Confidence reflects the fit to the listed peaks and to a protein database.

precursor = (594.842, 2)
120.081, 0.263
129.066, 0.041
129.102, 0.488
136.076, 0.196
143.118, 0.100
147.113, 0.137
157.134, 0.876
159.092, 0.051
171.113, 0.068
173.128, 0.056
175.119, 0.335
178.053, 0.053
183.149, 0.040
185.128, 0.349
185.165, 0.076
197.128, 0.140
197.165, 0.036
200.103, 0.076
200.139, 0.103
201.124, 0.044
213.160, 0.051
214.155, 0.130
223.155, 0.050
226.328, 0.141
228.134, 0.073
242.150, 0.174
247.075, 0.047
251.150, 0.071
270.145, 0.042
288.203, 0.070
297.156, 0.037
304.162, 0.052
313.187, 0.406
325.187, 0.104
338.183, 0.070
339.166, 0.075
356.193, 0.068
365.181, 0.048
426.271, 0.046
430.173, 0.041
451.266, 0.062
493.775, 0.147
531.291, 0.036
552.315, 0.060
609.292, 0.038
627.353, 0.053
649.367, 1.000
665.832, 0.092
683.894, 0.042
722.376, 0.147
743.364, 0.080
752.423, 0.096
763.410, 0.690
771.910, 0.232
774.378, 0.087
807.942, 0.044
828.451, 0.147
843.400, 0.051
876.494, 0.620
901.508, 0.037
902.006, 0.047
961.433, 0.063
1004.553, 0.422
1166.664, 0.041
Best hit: AIQLNPTYIR - 99%
Modified residues: none; Calculated mass: 1187.6663 Da; Share of listed intensity explained: 61%; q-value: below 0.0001; Organism: Rattus norvegicus; Neutral mass: 1187.669 Da; Order not fixed by the main ion series: A1-I2
Labelled peaks:
136.076,immonium Y
157.134,a2+
175.119,y1+
185.128,b2+
200.139,LN-CO internal
214.155,IQ-CO internal
228.134,LN internal
242.150,IQ internal
288.203,y2+
313.187,b3+
325.187,y5++
356.193,QLN internal
426.271,b4+
451.266,y3+
493.775,y8-H2O++
552.315,y4+
649.367,y5+
763.410,y6+
876.494,y7+
1004.553,y8+

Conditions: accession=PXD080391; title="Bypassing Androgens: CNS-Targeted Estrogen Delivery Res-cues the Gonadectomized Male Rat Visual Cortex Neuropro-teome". Sample origin: Rattus norvegicus. The enzyme used for digestion was trypsin. These spectra were measured on Orbitrap Exploris 480.